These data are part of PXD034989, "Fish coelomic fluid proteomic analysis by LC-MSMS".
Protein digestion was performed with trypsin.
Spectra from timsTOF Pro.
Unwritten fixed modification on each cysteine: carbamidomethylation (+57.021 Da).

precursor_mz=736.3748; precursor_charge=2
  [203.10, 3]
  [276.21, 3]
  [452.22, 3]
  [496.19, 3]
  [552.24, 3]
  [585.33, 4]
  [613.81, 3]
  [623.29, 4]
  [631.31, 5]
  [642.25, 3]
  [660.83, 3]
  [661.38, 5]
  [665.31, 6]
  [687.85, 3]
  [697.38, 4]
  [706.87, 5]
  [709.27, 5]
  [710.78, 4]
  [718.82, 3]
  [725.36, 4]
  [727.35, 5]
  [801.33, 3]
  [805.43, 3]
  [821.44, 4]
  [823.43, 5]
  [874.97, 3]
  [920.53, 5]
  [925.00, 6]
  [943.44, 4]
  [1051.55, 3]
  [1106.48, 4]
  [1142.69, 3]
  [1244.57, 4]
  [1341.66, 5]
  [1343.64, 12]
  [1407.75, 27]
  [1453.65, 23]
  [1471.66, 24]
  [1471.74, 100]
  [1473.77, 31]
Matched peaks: 552.24 -> y4; 1244.57 -> y10; 1343.64 -> y11; 585.33 -> b5; 821.44 -> b7; 920.53 -> b8; 823.43 -> y7-CH4SO; 1051.55 -> y9-CH4SO; 1471.74 -> p
Sequence: KVEEVVHVM(ox)EEK
Estimated confidence: 0.90
Modified residues: oxidation on M9; Molecular formula: C63H106N16O22S; Calculated monoisotopic mass: 1470.7388 Da; Backbone bonds with an ion: 5 of 11; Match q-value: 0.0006; Observed mass: 1470.735 Da; Residues whose order the peaks leave open: E3-V5, V6-H7, M9-K12